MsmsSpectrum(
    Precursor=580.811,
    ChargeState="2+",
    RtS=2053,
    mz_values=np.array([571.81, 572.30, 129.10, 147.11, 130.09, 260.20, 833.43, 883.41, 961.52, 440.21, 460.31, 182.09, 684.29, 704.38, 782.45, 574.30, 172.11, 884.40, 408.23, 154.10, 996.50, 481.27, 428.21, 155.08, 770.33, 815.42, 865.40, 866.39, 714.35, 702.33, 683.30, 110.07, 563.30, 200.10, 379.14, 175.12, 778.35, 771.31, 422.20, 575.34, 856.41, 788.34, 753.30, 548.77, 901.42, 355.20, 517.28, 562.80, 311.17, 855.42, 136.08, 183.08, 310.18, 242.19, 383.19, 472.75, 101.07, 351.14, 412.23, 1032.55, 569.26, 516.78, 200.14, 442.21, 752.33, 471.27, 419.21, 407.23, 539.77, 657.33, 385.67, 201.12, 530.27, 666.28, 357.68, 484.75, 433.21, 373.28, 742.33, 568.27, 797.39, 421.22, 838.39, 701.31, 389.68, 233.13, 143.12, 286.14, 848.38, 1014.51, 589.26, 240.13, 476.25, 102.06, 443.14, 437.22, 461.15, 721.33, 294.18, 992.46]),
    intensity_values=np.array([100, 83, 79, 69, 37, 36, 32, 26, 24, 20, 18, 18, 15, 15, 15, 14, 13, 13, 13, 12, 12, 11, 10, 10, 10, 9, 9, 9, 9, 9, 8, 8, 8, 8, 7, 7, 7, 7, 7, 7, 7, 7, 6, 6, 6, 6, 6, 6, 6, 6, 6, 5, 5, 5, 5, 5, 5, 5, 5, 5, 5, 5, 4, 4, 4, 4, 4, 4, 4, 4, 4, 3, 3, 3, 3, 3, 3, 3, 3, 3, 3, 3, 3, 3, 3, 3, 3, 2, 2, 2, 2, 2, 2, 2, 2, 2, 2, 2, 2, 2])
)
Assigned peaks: 101.07 = a1, 102.06 = E immonium, 129.10 = y1-H2O, 130.09 = y1-NH3, 147.11 = y1, 172.11 = a2, 182.09 = b2-H2O, 183.08 = b2-NH3, 200.10 = b2, 200.14 = AK internal, 201.12 = SI internal, 242.19 = y2-H2O, 260.20 = y2, 310.18 = b3-H2O, 311.17 = b3-NH3, 373.28 = y3, 385.67 = b7-H2O²⁺, 440.21 = b4-NH3, 442.21 = b8-H2O²⁺, 460.31 = y4, 461.15 = EEDS internal, 472.75 = y8-NH3²⁺, 481.27 = y8²⁺, 516.78 = y9²⁺, 568.27 = b5-H2O, 569.26 = b5-NH3, 571.81 = precursor-H2O²⁺, 572.30 = precursor-NH3²⁺, 575.34 = y5, 683.30 = b6-H2O, 684.29 = b6-NH3, 701.31 = b6, 704.38 = y6, 770.33 = b7-H2O, 771.31 = b7-NH3, 788.34 = b7, 815.42 = y7-H2O, 833.43 = y7, 883.41 = b8-H2O, 884.40 = b8-NH3, 901.42 = b8, 961.52 = y8, 996.50 = b9-H2O, 1014.51 = b9, 1032.55 = y9
Best match: QAKEEDSIIK
Match probability: 99%
Mods: none | Bonds covered: 9 of 9

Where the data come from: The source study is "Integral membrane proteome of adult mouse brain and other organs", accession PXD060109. The biological material was derived from Mus musculus. Recorded for this sample: genotype: wild type; material: kidney; extract: integral membrane fraction (carbonate-extracted); time: adult. Enzyme: trypsin.